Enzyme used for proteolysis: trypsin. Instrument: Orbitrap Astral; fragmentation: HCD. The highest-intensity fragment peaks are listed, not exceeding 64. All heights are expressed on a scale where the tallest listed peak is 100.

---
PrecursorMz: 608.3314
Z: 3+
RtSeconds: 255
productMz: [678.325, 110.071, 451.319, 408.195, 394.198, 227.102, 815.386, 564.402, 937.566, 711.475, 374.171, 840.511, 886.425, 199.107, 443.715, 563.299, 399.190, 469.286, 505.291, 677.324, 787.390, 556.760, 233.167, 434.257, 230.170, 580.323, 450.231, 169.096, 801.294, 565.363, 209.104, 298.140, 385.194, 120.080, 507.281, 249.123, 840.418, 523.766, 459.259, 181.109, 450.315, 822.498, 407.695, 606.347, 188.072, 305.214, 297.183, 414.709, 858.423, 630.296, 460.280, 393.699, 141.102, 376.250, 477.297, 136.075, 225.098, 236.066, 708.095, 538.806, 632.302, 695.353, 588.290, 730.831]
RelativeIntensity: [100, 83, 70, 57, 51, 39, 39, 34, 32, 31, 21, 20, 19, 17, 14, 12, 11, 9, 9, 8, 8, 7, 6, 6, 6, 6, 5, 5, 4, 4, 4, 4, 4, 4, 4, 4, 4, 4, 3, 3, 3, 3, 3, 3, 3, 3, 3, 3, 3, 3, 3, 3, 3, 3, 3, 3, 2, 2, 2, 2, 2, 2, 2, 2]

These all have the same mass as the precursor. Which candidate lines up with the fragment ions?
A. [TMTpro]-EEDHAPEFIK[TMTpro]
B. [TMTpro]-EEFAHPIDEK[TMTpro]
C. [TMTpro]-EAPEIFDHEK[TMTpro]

A, that is, [TMTpro]-EEDHAPEFIK[TMTpro]. b and y ion matches: 15 for A, 3 for B and 3 for C.

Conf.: secure
Peak annotations: y1 451.319, y2 564.402, y3 711.475, y4 840.511, y5 937.566, y5^2+ 469.286, b1 434.257, b2 563.299, b3 678.325, b4 815.386, b4^2+ 408.195, b5 886.425, b5^2+ 443.715, b7^2+ 556.760, b8^2+ 630.296, y4-H2O 822.498, y5-H2O^2+ 460.280, b4-H2O^2+ 399.190, a4 787.390, a5 858.423, int(AP-CO) 141.102, int(AP) 169.096, int(HA-CO) 181.109, int(PE-CO) 199.107, int(HA) 209.104, int(PE) 227.102, int(APE) 298.140, int(PEF) 374.171, imm. H 110.071, imm. F 120.080, intact tag 305.214